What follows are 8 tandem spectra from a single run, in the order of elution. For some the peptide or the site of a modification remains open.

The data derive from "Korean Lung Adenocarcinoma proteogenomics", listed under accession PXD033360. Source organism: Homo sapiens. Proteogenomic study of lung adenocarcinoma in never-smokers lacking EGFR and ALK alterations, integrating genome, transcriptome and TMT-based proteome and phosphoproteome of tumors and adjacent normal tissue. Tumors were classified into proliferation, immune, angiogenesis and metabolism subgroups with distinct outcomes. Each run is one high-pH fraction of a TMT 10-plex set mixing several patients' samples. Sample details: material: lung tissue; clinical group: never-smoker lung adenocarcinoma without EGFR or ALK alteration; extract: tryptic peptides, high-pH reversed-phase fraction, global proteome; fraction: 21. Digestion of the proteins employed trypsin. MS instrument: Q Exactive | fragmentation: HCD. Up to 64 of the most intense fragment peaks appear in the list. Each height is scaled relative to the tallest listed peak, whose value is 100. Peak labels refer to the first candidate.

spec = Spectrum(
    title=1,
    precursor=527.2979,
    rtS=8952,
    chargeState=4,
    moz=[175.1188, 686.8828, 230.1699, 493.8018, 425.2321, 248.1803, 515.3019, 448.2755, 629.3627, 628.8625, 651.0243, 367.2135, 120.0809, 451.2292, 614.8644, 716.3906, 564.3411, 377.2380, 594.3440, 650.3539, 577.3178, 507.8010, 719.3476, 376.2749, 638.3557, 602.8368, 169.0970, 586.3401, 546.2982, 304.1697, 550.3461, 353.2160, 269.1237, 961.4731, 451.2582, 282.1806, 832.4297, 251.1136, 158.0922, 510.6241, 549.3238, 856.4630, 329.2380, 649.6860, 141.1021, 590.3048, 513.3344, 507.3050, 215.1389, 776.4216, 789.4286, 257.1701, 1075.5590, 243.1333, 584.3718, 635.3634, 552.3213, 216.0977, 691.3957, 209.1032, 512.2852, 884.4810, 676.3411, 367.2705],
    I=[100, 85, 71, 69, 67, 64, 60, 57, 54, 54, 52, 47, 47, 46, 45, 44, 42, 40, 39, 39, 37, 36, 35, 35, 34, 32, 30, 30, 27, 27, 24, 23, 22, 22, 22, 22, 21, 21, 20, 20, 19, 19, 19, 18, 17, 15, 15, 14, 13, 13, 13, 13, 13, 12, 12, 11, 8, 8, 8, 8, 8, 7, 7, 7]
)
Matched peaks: 120.0809 [imm. F] | 141.1021 [PA-CO internal] | 158.0922 [y1-NH3+] | 169.0970 [PA internal] | 175.1188 [y1+] | 215.1389 [LE-CO internal] | 230.1699 [intact tag] | 243.1333 [LE internal] | 282.1806 [PAL internal] | 304.1697 [y4++] | 367.2135 [b4++] | 377.2380 [b1+] | 425.2321 [y6++] | 448.2755 [b2+] | 451.2292 [y3+] | 451.2582 [b6++] | 507.8010 [b7++] | 546.2982 [y8++] | 549.3238 [a3+] | 552.3213 [b12+++] | 564.3411 [b8++] | 577.3178 [b3+] | 590.3048 [y4-NH3+] | 602.8368 [y9++] | 628.8625 [b9++] | 629.3627 [b9++ iso1] | 638.3557 [y10++] | 686.8828 [y11++] | 716.3906 [b4-NH3+] | 719.3476 [y5-NH3+] | 832.4297 [y6-NH3+] | 856.4630 [y14-NH3++] | 884.4810 [b6-NH3+] | 961.4731 [y7-NH3+]
Proposed peptide: (tmt)-FAERPALLELERFER at M+1 [99%]

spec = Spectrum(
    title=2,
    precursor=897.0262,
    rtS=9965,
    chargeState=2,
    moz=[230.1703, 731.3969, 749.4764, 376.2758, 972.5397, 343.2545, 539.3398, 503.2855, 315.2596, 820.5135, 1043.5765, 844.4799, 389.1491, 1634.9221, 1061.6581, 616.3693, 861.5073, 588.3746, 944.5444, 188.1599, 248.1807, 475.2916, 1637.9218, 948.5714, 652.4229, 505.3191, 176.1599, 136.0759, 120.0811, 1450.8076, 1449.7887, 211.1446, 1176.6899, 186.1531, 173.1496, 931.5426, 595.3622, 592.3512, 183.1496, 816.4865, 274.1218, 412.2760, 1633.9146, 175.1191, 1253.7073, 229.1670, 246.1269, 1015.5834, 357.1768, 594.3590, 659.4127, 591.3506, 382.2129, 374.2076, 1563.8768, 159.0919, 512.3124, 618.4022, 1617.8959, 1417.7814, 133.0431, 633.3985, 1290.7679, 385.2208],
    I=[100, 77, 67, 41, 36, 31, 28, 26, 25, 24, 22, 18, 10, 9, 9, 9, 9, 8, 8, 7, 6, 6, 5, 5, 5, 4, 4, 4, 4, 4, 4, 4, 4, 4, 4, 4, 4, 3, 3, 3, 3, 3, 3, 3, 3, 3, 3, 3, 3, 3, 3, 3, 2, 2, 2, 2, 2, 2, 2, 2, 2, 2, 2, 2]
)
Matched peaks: 133.0431 [imm. C(cam)] | 136.0759 [imm. Y] | 183.1496 [PL-CO internal] | 211.1446 [PL internal] | 230.1703 [intact tag] | 246.1269 [C(cam)L-CO internal] | 274.1218 [C(cam)L internal] | 315.2596 [a1+] | 343.2545 [b1+] | 357.1768 [DLQ internal] | 374.2076 [PLY internal] | 376.2758 [y1+] | 389.1491 [C(cam)LD internal] | 475.2916 [a2+] | 503.2855 [b2+] | 539.3398 [y2+] | 588.3746 [a3+] | 616.3693 [b3+] | 652.4229 [y3+] | 731.3969 [b4+] | 749.4764 [y4+] | 816.4865 [a5+] | 820.5135 [y5+] | 844.4799 [b5+] | 931.5426 [y6-NH3+] | 944.5444 [a6+] | 948.5714 [y6+] | 972.5397 [b6+] | 1015.5834 [a7+] | 1043.5765 [b7+] | 1061.6581 [y7+] | 1176.6899 [y8+] | 1253.7073 [b9+] | 1449.7887 [y10+]
Proposed peptide: (tmt)-IC(cam)LDLQAPLYK(tmt) at M+1 [99%]

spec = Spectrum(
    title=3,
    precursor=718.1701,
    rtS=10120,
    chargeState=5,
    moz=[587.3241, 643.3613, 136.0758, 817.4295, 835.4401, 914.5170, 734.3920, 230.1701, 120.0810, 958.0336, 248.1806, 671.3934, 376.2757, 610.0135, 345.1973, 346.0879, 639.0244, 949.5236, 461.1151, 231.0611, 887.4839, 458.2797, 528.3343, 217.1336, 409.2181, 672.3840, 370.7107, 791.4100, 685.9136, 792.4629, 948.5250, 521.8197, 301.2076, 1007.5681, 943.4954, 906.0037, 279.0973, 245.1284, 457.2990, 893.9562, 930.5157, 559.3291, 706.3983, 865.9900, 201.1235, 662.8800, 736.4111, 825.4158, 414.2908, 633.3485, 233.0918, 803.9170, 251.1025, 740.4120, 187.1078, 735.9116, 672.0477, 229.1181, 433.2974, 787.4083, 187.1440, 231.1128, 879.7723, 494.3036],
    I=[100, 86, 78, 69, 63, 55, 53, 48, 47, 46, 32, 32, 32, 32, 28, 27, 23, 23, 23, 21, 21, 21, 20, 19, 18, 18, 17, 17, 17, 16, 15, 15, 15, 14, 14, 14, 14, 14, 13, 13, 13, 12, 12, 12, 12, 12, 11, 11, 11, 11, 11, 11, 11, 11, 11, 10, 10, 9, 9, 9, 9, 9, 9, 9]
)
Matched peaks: 120.0810 [imm. F] | 136.0758 [imm. Y] | 187.1078 [VS internal] | 217.1336 [PF-CO internal] | 230.1701 [intact tag] | 231.0611 [DD internal] | 245.1284 [PF internal] | 251.1025 [YD-CO internal] | 279.0973 [YD internal] | 345.1973 [b1+] | 346.0879 [DDD internal] | 376.2757 [y1+] | 457.2990 [y5++] | 458.2797 [b2+] | 461.1151 [DDDD internal] | 521.8197 [y6++] | 559.3291 [a3+] | 587.3241 [b3+] | 610.0135 [y13+++] | 639.0244 [y14+++] | 662.8800 [y9-NH3++] | 671.3934 [y9++] | 672.0477 [y15+++] | 672.3840 [y15+++ iso1] | 706.3983 [a4+] | 734.3920 [b4+] | 735.9116 [y10++] | 736.4111 [y10++ iso1] | 792.4629 [y11++] | 817.4295 [b5-H2O+] | 825.4158 [y19+++] | 835.4401 [b5+] | 865.9900 [y12++] | 879.7723 [y20+++] | 906.0037 [y13-NH3++] | 914.5170 [y13++] | 930.5157 [b6-H2O+] | 948.5250 [b6+] | 949.5236 [y14-NH3++] | 958.0336 [y14++] | 1007.5681 [y15++]
Proposed peptide: (tmt)-DLEFTIYDDDDVSPFLEGLEERPQRK(tmt) at M+2 [99%]

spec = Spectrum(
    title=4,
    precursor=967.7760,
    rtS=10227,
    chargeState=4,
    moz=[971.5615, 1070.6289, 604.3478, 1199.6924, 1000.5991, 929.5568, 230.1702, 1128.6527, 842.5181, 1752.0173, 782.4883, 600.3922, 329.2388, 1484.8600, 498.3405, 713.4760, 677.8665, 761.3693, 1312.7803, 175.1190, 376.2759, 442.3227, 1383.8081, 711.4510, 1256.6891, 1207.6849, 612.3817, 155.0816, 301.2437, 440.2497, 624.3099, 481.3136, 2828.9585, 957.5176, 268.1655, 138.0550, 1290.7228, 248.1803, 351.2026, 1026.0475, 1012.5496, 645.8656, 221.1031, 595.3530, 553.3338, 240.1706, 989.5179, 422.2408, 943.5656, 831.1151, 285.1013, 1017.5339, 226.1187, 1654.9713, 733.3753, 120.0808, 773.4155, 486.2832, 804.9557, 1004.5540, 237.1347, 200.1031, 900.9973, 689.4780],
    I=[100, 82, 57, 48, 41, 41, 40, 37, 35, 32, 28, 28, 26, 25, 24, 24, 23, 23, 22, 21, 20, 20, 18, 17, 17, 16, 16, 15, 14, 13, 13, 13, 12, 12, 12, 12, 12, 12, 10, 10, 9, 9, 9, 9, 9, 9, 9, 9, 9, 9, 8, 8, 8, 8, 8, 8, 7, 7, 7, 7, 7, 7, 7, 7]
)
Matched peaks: 120.0808 [imm. F] | 155.0816 [PG internal] | 175.1190 [y1+] | 200.1031 [AQ internal] | 226.1187 [PQ internal] | 230.1702 [intact tag] | 237.1347 [VH internal] | 268.1655 [PGI internal] | 285.1013 [HM(ox) internal] | 301.2437 [a1+] | 329.2388 [b1+] | 440.2497 [PGITA internal] | 442.3227 [b2+] | 481.3136 [y4-NH3+] | 498.3405 [y4+] | 553.3338 [PGITAL internal] | 595.3530 [y5-NH3+] | 600.3922 [b4+] | 604.3478 [b9++] | 612.3817 [y5+] | 624.3099 [PQNGIN internal] | 677.8665 [b10++] | 711.4510 [y6+] | 713.4760 [b5+] | 782.4883 [y7+] | 842.5181 [b6+] | 929.5568 [y8+] | 943.5656 [a7+] | 971.5615 [b7+] | 989.5179 [b16++] | 1000.5991 [y9+] | 1070.6289 [b8+] | 1128.6527 [y10+] | 1199.6924 [y11+] | 1207.6849 [b9+] | 1256.6891 [y24++] | 1290.7228 [b10-CH4SO+] | 1312.7803 [y12+] | 1383.8081 [y13+] | 1484.8600 [y14+] | 1654.9713 [y16+] | 1752.0173 [y17+]
Proposed peptide: (tmt)-VIGTLEEVHM(ox)PQNGINHPGITALAQAFAVNPLLR at M+2 [75%]; alternatively (tmt)-VIGTLEEVHM(ox)PQN(deam)GINHPGITALAQAFAVNPLLR at M+1 [20%]
The extra dalton could be deamidation or an isotope peak.

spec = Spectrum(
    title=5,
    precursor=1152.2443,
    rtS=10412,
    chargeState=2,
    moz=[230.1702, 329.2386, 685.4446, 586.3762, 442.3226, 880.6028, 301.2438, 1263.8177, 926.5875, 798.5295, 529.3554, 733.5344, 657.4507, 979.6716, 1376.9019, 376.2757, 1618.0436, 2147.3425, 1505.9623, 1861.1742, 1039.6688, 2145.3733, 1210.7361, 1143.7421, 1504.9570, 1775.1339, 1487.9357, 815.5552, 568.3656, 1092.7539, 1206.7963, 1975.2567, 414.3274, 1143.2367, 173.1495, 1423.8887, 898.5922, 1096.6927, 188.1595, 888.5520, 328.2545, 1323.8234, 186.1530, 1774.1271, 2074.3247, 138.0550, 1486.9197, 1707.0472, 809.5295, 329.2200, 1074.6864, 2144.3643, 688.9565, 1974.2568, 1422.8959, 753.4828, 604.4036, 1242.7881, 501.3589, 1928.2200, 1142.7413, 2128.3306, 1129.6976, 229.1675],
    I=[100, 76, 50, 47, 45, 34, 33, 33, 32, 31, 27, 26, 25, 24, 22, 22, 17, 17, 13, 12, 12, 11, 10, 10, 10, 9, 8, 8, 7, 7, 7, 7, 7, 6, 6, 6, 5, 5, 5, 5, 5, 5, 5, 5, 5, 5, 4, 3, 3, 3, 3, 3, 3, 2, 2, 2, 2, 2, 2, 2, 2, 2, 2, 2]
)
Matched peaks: 230.1702 [intact tag] | 301.2438 [a1+] | 329.2386 [b1+] | 376.2757 [y1+] | 414.3274 [a2+] | 442.3226 [b2+] | 501.3589 [a3+] | 529.3554 [b3+] | 568.3656 [b4-H2O+] | 586.3762 [b4+] | 604.4036 [VFK(tmt) internal] | 657.4507 [a5+] | 685.4446 [b5+] | 688.9565 [y8++] | 733.5344 [y2+] | 798.5295 [b6+] | 809.5295 [y10++] | 880.6028 [y3+] | 898.5922 [a7+] | 926.5875 [b7+] | 979.6716 [y4+] | 1039.6688 [b8+] | 1092.7539 [y5+] | 1096.6927 [b9+] | 1142.7413 [precursor-H2O++] | 1143.2367 [precursor-NH3++] | 1143.7421 [precursor-NH3++ iso1] | 1206.7963 [y6+] | 1210.7361 [b10+] | 1263.8177 [y7+] | 1323.8234 [b11+] | 1376.9019 [y8+] | 1422.8959 [b12+] | 1423.8887 [b12+ iso1] | 1487.9357 [y9-NH3+] | 1504.9570 [y9+] | 1505.9623 [y9+ iso1] | 1618.0436 [y10+] | 1774.1271 [y12+] | 1775.1339 [y12+ iso1] | 1861.1742 [y13+] | 1974.2568 [y14+] | 1975.2567 [y14+ iso1]
Proposed peptide: (tmt)-VISGVLQLGNIVFK(tmt)K(tmt) at M+1 [99%]

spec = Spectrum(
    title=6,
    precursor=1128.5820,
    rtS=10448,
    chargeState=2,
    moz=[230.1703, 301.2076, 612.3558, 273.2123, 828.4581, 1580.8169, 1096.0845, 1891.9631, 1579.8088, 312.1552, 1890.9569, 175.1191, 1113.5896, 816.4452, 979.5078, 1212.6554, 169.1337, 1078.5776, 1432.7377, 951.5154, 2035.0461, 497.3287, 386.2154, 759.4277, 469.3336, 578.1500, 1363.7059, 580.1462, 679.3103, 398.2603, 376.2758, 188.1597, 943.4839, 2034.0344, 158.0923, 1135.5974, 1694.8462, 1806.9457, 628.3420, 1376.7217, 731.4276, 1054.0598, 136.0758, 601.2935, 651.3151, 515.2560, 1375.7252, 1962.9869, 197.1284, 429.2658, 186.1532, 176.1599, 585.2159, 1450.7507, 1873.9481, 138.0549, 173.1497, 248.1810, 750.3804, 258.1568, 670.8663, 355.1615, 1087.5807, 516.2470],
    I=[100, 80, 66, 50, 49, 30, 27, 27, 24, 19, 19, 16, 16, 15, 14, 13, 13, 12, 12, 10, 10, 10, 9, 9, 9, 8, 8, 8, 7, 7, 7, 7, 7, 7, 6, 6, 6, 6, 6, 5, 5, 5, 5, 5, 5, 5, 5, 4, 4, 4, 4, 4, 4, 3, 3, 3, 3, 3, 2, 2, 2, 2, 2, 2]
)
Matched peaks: 136.0758 [imm. Y] | 158.0923 [y1-NH3+] | 175.1191 [y1+] | 230.1703 [intact tag] | 258.1568 [y2-CH4SO+] | 273.2123 [a1+] | 301.2076 [b1+] | 312.1552 [PVD internal] | 386.2154 [y3-CH4SO+] | 398.2603 [b2+] | 469.3336 [a3+] | 497.3287 [b3+] | 515.2560 [y4-CH4SO+] | 516.2470 [PVDFG internal] | 612.3558 [b4+] | 628.3420 [y5-CH4SO+] | 679.3103 [PVDFGY internal] | 731.4276 [a5+] | 759.4277 [b5+] | 816.4452 [b6+] | 828.4581 [y7-CH4SO+] | 943.4839 [y8-CH4SO+] | 951.5154 [a7+] | 979.5078 [b7+] | 1078.5776 [b8+] | 1096.0845 [precursor-CH4SO++] | 1113.5896 [y10-CH4SO+] | 1135.5974 [b9+] | 1212.6554 [y11-CH4SO+] | 1363.7059 [b11+] | 1375.7252 [y12-CH4SO+] | 1376.7217 [y12-CH4SO+ iso1] | 1432.7377 [b12-H2O+] | 1450.7507 [b12+] | 1579.8088 [y14-CH4SO+] | 1580.8169 [y14-CH4SO+ iso1] | 1694.8462 [y15-CH4SO+] | 1890.9569 [y17-CH4SO+] | 1891.9631 [y17-CH4SO+ iso1]
Proposed peptide: (tmt)-APVDFGYVGIDSILEQM(ox)R at M+1 [98%]

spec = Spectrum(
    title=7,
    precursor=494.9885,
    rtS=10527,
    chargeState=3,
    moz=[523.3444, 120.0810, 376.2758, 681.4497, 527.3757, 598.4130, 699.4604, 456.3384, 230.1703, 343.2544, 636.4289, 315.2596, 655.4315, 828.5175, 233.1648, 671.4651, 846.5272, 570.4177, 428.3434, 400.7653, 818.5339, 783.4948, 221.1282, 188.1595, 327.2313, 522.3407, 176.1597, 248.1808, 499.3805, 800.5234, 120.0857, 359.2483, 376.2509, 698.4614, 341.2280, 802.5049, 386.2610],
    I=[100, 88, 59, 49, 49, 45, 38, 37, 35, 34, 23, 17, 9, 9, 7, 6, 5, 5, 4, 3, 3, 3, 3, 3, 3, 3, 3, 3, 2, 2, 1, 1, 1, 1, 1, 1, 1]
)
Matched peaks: 120.0810 [imm. F] | 230.1703 [intact tag] | 315.2596 [a1+] | 343.2544 [b1+] | 359.2483 [y1-NH3+] | 376.2758 [y1+] | 428.3434 [a2+] | 456.3384 [b2+] | 499.3805 [a3+] | 523.3444 [y2+] | 527.3757 [b3+] | 570.4177 [a4+] | 598.4130 [b4+] | 636.4289 [y3+] | 671.4651 [a5+] | 681.4497 [b5-H2O+] | 699.4604 [b5+] | 783.4948 [y4+] | 818.5339 [a6+] | 828.5175 [b6-H2O+] | 846.5272 [b6+]
Proposed peptide: (tmt)-IIAATFLFK(tmt) at M+1 [99%]

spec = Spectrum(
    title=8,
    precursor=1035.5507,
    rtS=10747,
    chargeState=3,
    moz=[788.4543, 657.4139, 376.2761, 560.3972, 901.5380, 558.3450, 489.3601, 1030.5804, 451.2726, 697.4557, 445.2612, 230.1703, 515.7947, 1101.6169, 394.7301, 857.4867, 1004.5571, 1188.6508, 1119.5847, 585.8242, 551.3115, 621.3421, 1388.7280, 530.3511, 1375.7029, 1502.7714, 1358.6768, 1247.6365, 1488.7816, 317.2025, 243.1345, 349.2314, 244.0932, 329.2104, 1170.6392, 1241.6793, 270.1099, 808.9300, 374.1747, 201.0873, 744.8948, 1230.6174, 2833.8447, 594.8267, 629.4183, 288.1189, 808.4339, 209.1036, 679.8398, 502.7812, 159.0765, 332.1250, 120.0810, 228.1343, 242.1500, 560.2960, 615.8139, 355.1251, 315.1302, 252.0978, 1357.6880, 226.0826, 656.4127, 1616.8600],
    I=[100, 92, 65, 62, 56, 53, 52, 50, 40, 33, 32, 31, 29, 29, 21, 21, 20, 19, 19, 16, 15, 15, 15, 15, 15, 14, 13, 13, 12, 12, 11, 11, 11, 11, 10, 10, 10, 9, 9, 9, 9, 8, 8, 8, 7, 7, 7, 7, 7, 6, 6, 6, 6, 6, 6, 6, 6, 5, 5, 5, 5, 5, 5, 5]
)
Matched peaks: 120.0810 [imm. F] | 159.0765 [AS internal] | 201.0873 [EA internal] | 209.1036 [HA internal] | 226.0826 [EN-H2O internal] | 228.1343 [NI internal] | 230.1703 [intact tag] | 242.1500 [QI internal] | 243.1345 [LE internal] | 244.0932 [EN internal] | 270.1099 [EAS-H2O internal] | 288.1189 [EAS internal] | 315.1302 [AEN internal] | 317.2025 [b1+] | 349.2314 [y4++] | 374.1747 [MLE internal] | 376.2761 [y1+] | 445.2612 [b2+] | 489.3601 [y2+] | 502.7812 [y6++] | 530.3511 [a3+] | 558.3450 [b3+] | 560.2960 [y7++] | 560.3972 [y3+] | 615.8139 [y8-NH3++] | 629.4183 [a4+] | 657.4139 [b4+] | 679.8398 [y9-NH3++] | 697.4557 [y4+] | 744.8948 [y10++] | 788.4543 [b5+] | 857.4867 [y5+] | 901.5380 [b6+] | 1004.5571 [y6+] | 1030.5804 [b7+] | 1101.6169 [b8+] | 1119.5847 [y7+] | 1170.6392 [b9-H2O+] | 1188.6508 [b9+] | 1230.6174 [y8-NH3+] | 1241.6793 [b10-H2O+] | 1247.6365 [y8+] | 1357.6880 [y9-H2O+] | 1358.6768 [y9-NH3+] | 1375.7029 [y9+] | 1388.7280 [b11+] | 1488.7816 [y10+] | 1502.7714 [b12+]
Proposed peptide: (tmt)-SQIVMLEASAENILQQDFC(cam)HAIK(tmt) at M+1 [99%]